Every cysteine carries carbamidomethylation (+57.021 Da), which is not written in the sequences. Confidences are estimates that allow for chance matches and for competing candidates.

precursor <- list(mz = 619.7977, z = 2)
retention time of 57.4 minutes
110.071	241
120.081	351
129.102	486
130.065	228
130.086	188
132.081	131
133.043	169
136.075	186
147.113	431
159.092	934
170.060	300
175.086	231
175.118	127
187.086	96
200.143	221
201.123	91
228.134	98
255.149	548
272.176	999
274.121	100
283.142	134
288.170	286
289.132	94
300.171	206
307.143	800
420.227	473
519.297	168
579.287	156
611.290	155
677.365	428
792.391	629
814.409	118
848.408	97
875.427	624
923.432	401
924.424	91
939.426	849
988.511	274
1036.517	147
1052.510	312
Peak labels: 147.113 -> y1+ +K; 307.143 -> y2+ +C; 420.227 -> y3+ +L; 519.297 -> y4+ +V; 677.365 -> y6+ +GT; 792.391 -> y7+ +D; 939.426 -> y8+ +M[Oxidation]; 1052.510 -> y9+ +L; 300.171 -> b2+ +WL; 129.102 -> y1-H2O+; 130.086 -> y1-NH3+; 289.132 -> y2-H2O+; 875.427 -> y8-CH4SO+; 988.511 -> y9-CH4SO+; 272.176 -> a2+; 611.290 -> precursor-NH3++; 201.123 -> internal TV; 274.121 -> internal LC; 133.043 -> imm(C(cam)); 159.092 -> imm(W)
Candidate peptides:
  WLM[Oxidation]DGTVLCK (99%)
Modifications: oxidation on M3
Formula: C54H87N13O16S2
Calculated monoisotopic mass: 1237.5835 Da
Matched intensity: 67%
Backbone bonds with an ion: 8 of 9
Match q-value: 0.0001
Neutral mass: 1237.581 Da
Order not shown by the fragments: G5-T6

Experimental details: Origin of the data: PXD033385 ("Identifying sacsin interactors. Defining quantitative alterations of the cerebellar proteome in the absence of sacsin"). The study's record names Homo sapiens and Mus musculus. Sample details: strain: C57BL/6; material: cerebellum; genotype: wild type; extract: whole tissue lysate (8 M urea); method: Orbitrap Exploris 480. Protease: trypsin. Fragmentation | HCD.